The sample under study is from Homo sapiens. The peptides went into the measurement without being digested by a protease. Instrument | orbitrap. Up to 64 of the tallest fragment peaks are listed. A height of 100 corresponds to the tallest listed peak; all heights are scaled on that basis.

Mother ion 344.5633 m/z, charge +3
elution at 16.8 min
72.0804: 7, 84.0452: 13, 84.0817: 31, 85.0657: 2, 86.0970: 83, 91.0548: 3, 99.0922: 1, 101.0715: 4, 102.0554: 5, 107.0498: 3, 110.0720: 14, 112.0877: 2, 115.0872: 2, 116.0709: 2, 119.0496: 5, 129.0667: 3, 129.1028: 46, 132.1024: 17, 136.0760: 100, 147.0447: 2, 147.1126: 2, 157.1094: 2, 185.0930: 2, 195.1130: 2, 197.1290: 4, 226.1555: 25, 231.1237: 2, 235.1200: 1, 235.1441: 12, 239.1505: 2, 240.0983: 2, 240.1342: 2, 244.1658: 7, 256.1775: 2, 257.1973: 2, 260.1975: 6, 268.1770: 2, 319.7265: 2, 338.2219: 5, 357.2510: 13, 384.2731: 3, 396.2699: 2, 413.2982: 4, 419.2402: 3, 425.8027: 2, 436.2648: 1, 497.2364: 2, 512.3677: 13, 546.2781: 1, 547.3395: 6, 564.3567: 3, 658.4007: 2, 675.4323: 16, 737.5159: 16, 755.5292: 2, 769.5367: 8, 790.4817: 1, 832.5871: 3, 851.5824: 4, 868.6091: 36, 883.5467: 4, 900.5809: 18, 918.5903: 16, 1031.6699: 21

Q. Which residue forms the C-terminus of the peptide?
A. L/I (leucine or isoleucine).

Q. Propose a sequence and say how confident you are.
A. YVRKKPKL, 0.99

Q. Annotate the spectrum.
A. 136.0760 = imm(Y) | 86.0970 = imm(L/I) | 868.6091 = y7 | 84.0817 = imm(K-17) | 226.1555 = int. KP | 1031.6699 = precursor | 900.5809 = b7 | 132.1024 = y1 | 675.4323 = b5 | 512.3677 = int. VRKK | 357.2510 = y3 | 235.1441 = a2 | 769.5367 = y6 | 72.0804 = imm(V) | 260.1975 = y2 | 547.3395 = b4 | 338.2219 = b5^2 | 851.5824 = y7-17 | 413.2982 = int. RKK | 883.5467 = b7-17 | 384.2731 = int. VRK | 419.2402 = b3 | 112.0877 = imm(R-17) | 658.4007 = b5-17 | 257.1973 = int. KK | 256.1775 = int. VR

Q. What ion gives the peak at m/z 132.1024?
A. m/z 132.1024 is due to y1, that is, the last residue (L), charge 1+.